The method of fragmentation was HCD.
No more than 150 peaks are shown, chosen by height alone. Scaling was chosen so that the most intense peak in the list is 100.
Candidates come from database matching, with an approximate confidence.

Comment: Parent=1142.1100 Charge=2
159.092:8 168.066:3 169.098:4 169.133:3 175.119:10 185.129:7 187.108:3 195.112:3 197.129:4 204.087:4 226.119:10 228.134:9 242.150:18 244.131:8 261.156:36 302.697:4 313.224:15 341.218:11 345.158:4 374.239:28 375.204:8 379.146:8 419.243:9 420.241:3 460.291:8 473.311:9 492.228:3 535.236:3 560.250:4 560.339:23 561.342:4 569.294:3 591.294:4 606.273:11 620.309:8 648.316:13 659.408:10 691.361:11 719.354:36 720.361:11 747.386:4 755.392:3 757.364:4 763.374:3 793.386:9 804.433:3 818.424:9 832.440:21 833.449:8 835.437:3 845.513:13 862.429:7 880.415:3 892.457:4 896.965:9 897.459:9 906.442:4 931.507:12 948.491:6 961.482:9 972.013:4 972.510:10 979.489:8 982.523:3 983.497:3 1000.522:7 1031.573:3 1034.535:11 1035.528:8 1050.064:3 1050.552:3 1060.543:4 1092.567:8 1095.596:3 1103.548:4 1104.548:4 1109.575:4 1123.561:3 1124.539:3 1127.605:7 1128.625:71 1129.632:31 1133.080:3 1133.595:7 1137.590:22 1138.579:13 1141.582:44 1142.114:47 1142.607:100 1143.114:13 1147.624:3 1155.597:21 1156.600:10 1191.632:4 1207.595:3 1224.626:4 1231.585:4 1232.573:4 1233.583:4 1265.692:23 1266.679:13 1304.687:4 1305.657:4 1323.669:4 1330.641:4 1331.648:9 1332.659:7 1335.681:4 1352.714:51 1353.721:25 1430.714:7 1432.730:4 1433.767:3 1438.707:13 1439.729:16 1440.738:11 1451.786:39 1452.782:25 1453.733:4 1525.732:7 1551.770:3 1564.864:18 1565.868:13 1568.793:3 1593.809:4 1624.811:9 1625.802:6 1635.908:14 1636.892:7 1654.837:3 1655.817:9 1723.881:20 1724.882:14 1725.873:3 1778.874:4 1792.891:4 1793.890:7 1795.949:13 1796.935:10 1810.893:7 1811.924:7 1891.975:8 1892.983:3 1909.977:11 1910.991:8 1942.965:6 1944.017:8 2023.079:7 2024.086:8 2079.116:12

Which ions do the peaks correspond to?
y2+ +NK at 261.16 | y3+ +L at 374.24 | y4+ +V at 473.31 | y5+ +S at 560.34 | y6+ +V at 659.41 | y8+ +SV at 845.51 | y10+ +AD at 1031.57 | y11+ +P at 1128.63 | y12+ +H at 1265.69 | y13+ +S at 1352.71 | y14+ +V at 1451.79 | y15+ +I at 1564.86 | y16+ +A at 1635.91 | y17+ +C(cam) at 1795.95 | y18++ +F at 972.01 | b2+ +IA at 185.13 | b3+ +G at 242.15 | b4+ +V at 341.22 | b6+ +FC(cam) at 648.32 | b7+ +A at 719.35 | b8+ +I at 832.44 | b9+ +V at 931.51 | b11+ +SH at 1155.60 | b14+ +PAD at 1438.71 | b15+ +S at 1525.73 | b15++ at 763.37 | b16+ +V at 1624.81 | b17+ +V at 1723.88 | b19+ +SV at 1909.98 | b20+ +L at 2023.08 | y2-NH3+ at 244.13 | y13-NH3+ at 1335.68 | y14-H2O+ at 1433.77 | b10-H2O+ at 1000.52 | b11-H2O+ at 1137.59 | b11-H2O++ at 569.29 | b18-H2O+ at 1792.89 | b18-H2O++ at 896.97 | b19-H2O+ at 1891.98 | b21-NH3++ at 1060.54 | a4+ at 313.22 | a7+ at 691.36 | a11+ at 1127.61 | precursor-NH3++ at 1133.60 | precursor++ at 1142.11 | PA internal at 169.10 | VS internal at 187.11 | LN internal at 228.13 | C(cam)AI internal at 345.16 | AGVF internal at 375.20 | FC(cam)A internal at 379.15 | FC(cam)AI internal at 492.23 | y5+ isotope at 561.34 | b7+ isotope at 720.36 | b8+ isotope at 833.45 | b18-H2O++ isotope at 897.46 | y11+ isotope at 1129.63 | precursor++ isotope at 1142.61 | precursor++ 2nd isotope at 1143.11 | b11+ isotope at 1156.60 | y13+ isotope at 1353.72 | y14+ isotope at 1452.78 | y15+ isotope at 1565.87 | b16+ isotope at 1625.80 | b17+ isotope at 1724.88 | b17+ 2nd isotope at 1725.87 | b18-H2O+ isotope at 1793.89 | b19-H2O+ isotope at 1892.98 | b19+ isotope at 1910.99 | b20+ isotope at 2024.09

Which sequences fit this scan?
IAGVFC(cam)AIVSHPADSVVSVLNK, firm, 99%

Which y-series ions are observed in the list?
y2, y3, y4, y5, y6, y8, y10, y11, y12, y13, y14, y15, y16, y17 and y18.

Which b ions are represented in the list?
b2, b3, b4, b6, b7, b8, b9, b11, b14, b15, b16, b17, b19 and b20.

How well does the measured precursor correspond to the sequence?
The calculated m/z is 1142.1119, so the error is -1.7 ppm.

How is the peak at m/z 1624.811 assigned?
What appears at m/z 1624.811 is b16+, namely the first 16 residues (IAGVFCAIVSHPADSV), charge 1+.